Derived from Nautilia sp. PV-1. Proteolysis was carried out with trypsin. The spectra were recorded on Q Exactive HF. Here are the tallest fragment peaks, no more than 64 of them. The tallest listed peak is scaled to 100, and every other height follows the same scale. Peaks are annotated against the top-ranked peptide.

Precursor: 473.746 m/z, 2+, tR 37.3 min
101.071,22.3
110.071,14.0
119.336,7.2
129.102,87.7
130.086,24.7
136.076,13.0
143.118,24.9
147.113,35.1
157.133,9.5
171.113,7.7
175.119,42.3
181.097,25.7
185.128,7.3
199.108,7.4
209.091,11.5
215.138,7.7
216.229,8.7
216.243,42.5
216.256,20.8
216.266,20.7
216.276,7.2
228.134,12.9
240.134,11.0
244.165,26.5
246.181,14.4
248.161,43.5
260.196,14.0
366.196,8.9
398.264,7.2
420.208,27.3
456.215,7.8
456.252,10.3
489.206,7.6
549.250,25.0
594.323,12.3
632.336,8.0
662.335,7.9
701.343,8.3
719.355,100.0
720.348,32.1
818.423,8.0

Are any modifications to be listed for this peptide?
No reportable modification.

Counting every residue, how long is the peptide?
Residues: 10.

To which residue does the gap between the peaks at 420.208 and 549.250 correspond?
The gap amounts to 129.042; the matching residue is glutamate (E) at residue mass 129.043.

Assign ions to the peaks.
y1 +K 147.113 | y4 +GSE 420.208 | y5 +E 549.250 | y6 +L 662.335 | y7 +G 719.355 | y8 +V 818.423 | b3 +GAV 228.134 | y1-18 129.102 | y1-17 130.086 | y7-18 701.343 | a2 101.071

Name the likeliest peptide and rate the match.
GAVGLEGSEK, probability 0.99

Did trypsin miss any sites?
None.

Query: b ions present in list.
b3.

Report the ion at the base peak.
m/z 719.355 represents y7, namely the last 7 residues (GLEGSEK), charge 1+.